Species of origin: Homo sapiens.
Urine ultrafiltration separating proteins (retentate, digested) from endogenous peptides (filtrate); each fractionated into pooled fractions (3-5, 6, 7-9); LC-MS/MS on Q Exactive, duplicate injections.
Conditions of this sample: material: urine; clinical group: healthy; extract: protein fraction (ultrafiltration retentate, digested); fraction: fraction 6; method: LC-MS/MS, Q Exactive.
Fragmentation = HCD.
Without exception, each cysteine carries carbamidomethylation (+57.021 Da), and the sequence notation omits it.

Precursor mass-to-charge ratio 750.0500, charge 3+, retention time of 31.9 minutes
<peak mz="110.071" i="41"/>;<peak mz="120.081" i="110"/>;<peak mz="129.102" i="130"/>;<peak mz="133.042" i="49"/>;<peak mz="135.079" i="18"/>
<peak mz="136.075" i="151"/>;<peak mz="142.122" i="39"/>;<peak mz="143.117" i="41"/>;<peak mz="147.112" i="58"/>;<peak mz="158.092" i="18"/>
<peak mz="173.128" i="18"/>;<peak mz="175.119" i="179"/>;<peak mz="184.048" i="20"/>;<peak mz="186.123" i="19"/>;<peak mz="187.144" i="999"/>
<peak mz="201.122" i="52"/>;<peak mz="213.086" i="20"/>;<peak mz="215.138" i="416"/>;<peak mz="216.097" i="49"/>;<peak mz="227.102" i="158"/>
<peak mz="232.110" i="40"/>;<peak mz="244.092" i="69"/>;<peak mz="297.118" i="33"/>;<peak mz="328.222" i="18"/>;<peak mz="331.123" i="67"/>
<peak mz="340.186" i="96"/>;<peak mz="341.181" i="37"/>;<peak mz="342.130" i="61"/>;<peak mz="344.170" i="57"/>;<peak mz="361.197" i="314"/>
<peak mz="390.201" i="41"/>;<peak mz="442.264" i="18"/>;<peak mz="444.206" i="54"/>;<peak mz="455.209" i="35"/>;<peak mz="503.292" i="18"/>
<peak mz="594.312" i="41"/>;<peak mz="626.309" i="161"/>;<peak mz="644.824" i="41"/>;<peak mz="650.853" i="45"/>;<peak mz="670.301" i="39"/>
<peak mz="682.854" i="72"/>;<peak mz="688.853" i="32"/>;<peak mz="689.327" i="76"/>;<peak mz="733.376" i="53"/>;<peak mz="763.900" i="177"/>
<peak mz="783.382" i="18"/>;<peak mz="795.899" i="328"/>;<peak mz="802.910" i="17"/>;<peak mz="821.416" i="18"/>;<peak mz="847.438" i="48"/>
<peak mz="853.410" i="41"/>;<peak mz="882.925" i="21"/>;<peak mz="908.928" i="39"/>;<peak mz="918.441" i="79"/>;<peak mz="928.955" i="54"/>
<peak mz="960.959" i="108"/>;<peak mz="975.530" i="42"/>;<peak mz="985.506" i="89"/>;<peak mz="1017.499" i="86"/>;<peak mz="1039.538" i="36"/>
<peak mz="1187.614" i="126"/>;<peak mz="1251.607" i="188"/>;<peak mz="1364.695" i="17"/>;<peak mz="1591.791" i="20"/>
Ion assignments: 175.12 -> y1 | 503.29 -> y4 | 1039.54 -> y8 | 1251.61 -> y10 | 626.31 -> y10++ | 1364.70 -> y11 | 682.85 -> y11++ | 795.90 -> y13++ | 853.41 -> y14++ | 960.96 -> y16++ | 1017.50 -> y17++ | 215.14 -> b2 | 328.22 -> b3 | 158.09 -> y1-NH3 | 847.44 -> y7-CH4SO | 975.53 -> y8-CH4SO | 1187.61 -> y10-CH4SO | 594.31 -> y10-CH4SO++ | 650.85 -> y11-CH4SO++ | 763.90 -> y13-CH4SO++ | 821.42 -> y14-CH4SO++ | 908.93 -> y15-NH3++ | 928.96 -> y16-CH4SO++ | 985.51 -> y17-CH4SO++ | 187.14 -> a2 | 173.13 -> LS-CO internal | 201.12 -> LS internal | 213.09 -> DP internal | 216.10 -> SQ internal | 227.10 -> PE internal | 244.09 -> QD internal | 331.12 -> SQD internal | 340.19 -> PEL internal | 341.18 -> PDK internal | 342.13 -> DPE internal | 442.26 -> ILSQ internal | 444.21 -> LSQD internal | 455.21 -> DPEL internal | 120.08 -> imm. F
Putative IDs:
1) TILSQDPELPDKNM[Oxidation]FTINR (near certain)
Modifications: oxidation on M14 | Backbone bonds with an ion: 9 of 18 | Protein match: Cadherin-1 (CDH1, P12830) | Taxon: Homo sapiens | Measured neutral mass: 2247.128 Da | Residues the ladder does not order: T1-I2, S4-Q5, P7-E8, P10-D11, K12-F15, T16-N18